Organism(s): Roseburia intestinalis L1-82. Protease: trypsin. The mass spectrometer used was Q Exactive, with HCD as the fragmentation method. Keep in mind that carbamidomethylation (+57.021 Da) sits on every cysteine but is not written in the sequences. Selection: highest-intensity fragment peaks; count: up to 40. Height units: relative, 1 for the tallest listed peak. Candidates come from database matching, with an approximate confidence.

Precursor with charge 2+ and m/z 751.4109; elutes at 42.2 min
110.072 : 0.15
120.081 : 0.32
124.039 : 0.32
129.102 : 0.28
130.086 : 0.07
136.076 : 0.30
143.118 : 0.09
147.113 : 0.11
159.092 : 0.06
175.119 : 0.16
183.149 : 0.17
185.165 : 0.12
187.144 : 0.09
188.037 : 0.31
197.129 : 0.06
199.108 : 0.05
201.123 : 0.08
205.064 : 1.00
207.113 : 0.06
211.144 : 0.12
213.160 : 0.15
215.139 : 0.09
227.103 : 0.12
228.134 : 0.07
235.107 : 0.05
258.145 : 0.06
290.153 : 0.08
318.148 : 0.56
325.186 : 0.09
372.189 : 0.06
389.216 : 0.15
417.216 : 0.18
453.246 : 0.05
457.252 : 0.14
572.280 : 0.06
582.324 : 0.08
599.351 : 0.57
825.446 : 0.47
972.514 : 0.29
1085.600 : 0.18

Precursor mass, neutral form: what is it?
The calculation (m/z − 1.00728) × 2 returns 1500.807 Da.

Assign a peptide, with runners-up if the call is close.
GM(+15.99)IVLFPEPLNQK [99%]

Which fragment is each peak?
120.081 is imm. F; 129.102 is y1-H2O; 130.086 is y1-NH3; 147.113 is y1; 183.149 is int PL-CO; 185.165 is int IV-CO; 199.108 is int PE-CO; 205.064 is b2; 211.144 is int PL; 213.160 is int IV; 227.103 is int PE; 228.134 is int LN; 258.145 is y2-NH3; 290.153 is a3; 318.148 is b3; 325.186 is int PLN; 372.189 is y3-NH3; 389.216 is y3; 417.216 is b4; 453.246 is int PLNQ; 582.324 is y5-NH3; 599.351 is y5; 825.446 is y7; 972.514 is y8; 1085.600 is y9

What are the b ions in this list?
b2, b3 and b4.